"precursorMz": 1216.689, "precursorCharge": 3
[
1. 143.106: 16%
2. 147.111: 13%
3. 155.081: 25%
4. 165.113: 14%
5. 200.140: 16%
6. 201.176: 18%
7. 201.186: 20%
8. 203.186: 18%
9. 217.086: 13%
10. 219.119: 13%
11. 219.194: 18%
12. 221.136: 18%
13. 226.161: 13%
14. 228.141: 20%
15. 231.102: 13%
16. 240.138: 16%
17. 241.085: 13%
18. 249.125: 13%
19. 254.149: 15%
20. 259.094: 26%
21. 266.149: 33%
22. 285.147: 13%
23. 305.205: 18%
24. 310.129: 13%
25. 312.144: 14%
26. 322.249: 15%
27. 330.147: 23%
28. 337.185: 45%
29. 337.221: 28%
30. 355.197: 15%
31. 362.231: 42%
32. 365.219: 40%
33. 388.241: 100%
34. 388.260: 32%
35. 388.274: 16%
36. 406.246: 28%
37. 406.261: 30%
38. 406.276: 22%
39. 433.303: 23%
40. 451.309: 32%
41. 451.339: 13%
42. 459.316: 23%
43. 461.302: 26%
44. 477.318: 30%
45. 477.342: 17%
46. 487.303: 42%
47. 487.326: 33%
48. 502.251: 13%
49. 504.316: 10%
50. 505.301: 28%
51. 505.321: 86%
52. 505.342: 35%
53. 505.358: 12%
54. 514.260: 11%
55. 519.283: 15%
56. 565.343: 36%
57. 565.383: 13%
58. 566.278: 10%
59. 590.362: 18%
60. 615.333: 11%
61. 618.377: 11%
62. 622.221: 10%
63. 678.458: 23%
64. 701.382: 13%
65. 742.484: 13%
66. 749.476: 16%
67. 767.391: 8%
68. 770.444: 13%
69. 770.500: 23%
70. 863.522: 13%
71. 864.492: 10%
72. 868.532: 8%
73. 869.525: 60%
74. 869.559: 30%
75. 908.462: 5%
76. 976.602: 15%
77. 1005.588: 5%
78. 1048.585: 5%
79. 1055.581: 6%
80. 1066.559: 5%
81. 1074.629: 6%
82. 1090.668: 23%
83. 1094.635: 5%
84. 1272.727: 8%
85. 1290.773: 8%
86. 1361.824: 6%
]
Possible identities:
#1 (+304.21)-TVPPAVPGVTFLSGGQSEEEASINLNAINK(+304.21)	very likely, 90%
PTMs: an iTRAQ 8-plex tag on the N-terminus and an iTRAQ 8-plex tag on K30; Elemental formula: C147[13C]14H263N41[15N]2O52; Share of listed intensity explained: 30%; Bond coverage: 11 of 29; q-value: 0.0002; Measured neutral mass: 3647.045 Da; Stretches of unproven order: P3-V6, P7-E20, S22-I23, I28-N29
Marked peaks: 226.161 is y1++, 254.149 is VPG internal, 266.149 is PPA internal, 355.197 is PGVT internal, 365.219 is VPPA internal, 406.261 is b1, 433.303 is y1-H2O, 451.309 is y1, 477.342 is a2, 487.326 is b2-H2O, 505.321 is b2, 678.458 is y3, 749.476 is y4, 863.522 is y5, 869.525 is b6, 976.602 is y6, 1005.588 is b8-H2O, 1090.668 is y7, 1272.727 is y9-H2O, 1290.773 is y9, 1361.824 is y10

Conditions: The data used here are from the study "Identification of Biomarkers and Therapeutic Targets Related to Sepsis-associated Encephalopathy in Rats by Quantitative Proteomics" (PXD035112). Species sampled: Rattus norvegicus. Experimental condition: strain: Sprague-Dawley; material: whole brain tissue; time: 24 h after surgery; mixed groups: cecal ligation and puncture sepsis and sham surgery. Enzyme used for proteolysis: trypsin. Acquired on TripleTOF 5600.